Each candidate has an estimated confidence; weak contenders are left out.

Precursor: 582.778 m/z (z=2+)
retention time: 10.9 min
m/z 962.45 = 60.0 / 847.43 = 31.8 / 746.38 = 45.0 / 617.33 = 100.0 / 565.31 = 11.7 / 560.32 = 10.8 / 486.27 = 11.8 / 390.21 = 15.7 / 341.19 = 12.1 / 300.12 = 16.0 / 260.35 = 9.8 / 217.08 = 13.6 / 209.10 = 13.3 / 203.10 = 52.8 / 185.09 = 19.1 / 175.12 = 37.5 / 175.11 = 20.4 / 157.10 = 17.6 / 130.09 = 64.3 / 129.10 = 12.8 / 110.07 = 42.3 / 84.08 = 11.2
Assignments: 175.11 -> a2, 175.12 -> y1, 185.09 -> b2-H2O, 203.10 -> b2, 217.08 -> int(TD), 300.12 -> b3-H2O, 390.21 -> y3, 486.27 -> y4-NH3, 560.32 -> y5, 617.33 -> y6, 746.38 -> y7, 847.43 -> y8, 962.45 -> y9
Interpretation: TTDTEGGLSQR
How sure: near certain, 99%
Other contenders: none
Modifications: none
Chemical formula: C45H77N15O21
Monoisotopic mass: 1163.5418 Da
Neutral mass: 1163.541 Da
Residues the ladder does not order: G7-L8, S9-Q10

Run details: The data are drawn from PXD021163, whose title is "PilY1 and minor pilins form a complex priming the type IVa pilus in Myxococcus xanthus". The material is from Myxococcus xanthus DK 1622. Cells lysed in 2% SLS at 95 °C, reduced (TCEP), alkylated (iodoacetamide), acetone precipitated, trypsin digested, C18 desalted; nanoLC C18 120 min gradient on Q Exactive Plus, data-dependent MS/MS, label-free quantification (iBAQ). The sample: strain: DK1622 derivative. The enzyme used for digestion was trypsin.